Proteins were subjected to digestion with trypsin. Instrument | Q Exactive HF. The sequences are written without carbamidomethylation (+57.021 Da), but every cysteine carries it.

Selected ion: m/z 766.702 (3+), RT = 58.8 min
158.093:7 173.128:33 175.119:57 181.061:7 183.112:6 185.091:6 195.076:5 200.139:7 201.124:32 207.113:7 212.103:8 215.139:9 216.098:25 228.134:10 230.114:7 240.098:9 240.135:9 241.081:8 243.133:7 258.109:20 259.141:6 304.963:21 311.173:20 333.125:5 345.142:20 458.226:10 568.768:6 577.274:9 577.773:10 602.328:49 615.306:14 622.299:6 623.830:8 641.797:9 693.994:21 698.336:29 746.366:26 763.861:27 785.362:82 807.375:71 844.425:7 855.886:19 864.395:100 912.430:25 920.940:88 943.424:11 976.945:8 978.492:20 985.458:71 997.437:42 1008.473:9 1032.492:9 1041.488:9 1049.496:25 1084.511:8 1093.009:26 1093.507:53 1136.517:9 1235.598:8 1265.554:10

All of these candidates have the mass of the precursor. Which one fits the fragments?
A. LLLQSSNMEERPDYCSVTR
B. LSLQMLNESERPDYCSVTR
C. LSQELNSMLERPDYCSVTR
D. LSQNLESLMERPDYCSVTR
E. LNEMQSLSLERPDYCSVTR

The answer is C. How many b and y ions match? 7 for A, 9 for B, 16 for C, 12 for D and 9 for E.

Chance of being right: 99%
Peak assignments: 175.119 -> y1; 622.299 -> y5; 785.362 -> y6; 997.437 -> y8; 577.274 -> y9++; 641.797 -> y10++; 698.336 -> y11++; 763.861 -> y12++; 807.375 -> y13++; 864.395 -> y14++; 920.940 -> y15++; 985.458 -> y16++; 1049.496 -> y17++; 1093.009 -> y18++; 201.124 -> b2; 458.226 -> b4; 158.093 -> y1-NH3; 259.141 -> y2-NH3; 1136.517 -> y9-NH3; 568.768 -> y9-NH3++; 1265.554 -> y10-NH3; 855.886 -> y14-NH3++; 912.430 -> y15-NH3++; 976.945 -> y16-NH3++; 183.112 -> b2-H2O; 311.173 -> b3-H2O; 173.128 -> a2; 200.139 -> LN-CO internal; 215.139 -> EL-CO internal; 216.098 -> SQ internal; 228.134 -> LN internal; 230.114 -> QE-CO internal; 240.098 -> QE-H2O internal; 243.133 -> EL internal; 258.109 -> QE internal; 333.125 -> NSM internal; 345.142 -> SQE internal; 577.773 -> y9++ iso1; 1093.507 -> y18++ iso1